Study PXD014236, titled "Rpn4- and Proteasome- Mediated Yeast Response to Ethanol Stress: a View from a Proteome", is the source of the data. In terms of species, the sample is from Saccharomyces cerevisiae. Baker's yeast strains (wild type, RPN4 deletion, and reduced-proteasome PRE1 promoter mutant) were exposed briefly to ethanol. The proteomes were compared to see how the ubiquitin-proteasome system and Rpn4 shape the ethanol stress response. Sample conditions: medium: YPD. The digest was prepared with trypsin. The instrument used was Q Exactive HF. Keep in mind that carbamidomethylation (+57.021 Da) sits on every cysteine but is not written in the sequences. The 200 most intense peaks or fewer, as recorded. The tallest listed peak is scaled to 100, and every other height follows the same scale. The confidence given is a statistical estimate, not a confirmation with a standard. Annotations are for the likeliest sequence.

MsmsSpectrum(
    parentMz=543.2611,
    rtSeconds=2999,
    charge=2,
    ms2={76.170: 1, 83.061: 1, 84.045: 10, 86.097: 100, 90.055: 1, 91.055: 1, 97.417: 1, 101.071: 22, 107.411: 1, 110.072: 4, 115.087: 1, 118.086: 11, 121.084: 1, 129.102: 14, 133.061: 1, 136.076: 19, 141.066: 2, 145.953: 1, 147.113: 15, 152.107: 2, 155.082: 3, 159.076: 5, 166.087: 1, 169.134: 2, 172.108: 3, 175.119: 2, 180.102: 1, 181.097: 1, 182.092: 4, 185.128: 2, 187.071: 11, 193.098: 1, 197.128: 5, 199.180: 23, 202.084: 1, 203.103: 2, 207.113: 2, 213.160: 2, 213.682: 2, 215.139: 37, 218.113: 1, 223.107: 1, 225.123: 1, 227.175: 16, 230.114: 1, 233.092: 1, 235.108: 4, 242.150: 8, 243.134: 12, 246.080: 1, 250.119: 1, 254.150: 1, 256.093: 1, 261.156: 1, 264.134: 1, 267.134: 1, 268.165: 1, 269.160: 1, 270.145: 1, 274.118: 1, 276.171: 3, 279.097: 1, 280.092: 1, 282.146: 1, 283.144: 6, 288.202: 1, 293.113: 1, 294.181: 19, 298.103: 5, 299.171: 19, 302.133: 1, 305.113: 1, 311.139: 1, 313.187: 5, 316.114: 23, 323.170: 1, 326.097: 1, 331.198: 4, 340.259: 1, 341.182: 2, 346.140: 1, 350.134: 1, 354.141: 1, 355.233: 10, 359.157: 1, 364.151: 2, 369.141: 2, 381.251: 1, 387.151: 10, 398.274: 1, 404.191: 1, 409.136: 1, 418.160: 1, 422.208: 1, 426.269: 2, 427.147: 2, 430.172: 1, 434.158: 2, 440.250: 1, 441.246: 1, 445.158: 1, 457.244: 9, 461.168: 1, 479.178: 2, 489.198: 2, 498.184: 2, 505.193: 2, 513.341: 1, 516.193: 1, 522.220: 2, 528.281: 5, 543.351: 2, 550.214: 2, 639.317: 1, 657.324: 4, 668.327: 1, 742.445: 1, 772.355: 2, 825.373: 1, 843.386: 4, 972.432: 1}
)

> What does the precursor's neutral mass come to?
1084.508 Da, found by subtracting 1.00728 from the m/z and multiplying the difference by 2.

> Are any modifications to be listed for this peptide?
None.

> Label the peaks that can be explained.
y1 +K (147.113), y2 +F (294.181), y3 +Y (457.244), y4 +A (528.281), y5 +E (657.324), y6 +D (772.355), y7 +A (843.386), y8 +E (972.432), b2 +LE (243.134), y1-H2O (129.102), y2-H2O (276.171), y5-H2O (639.317), y7-H2O (825.373), b2-H2O (225.123), a2 (215.139), int(AD-CO) (159.076), int(AD) (187.071), int(AY-CO) (207.113), int(AY) (235.108), int(YF-CO) (283.144), int(EAD-H2O) (298.103), int(YF) (311.139), int(EAD) (316.114), int(EAY-H2O) (346.140), int(EAY) (364.151), int(ADEA) (387.151), int(EADE) (445.158), int(DEAY) (479.178), Imm-E-H2O (84.045), Imm-L/I (86.097), Imm-Y (136.076)

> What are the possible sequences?
LEADEAYFK
Est. probability: 0.99

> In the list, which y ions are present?
y1, y2, y3, y4, y5, y6, y7 and y8.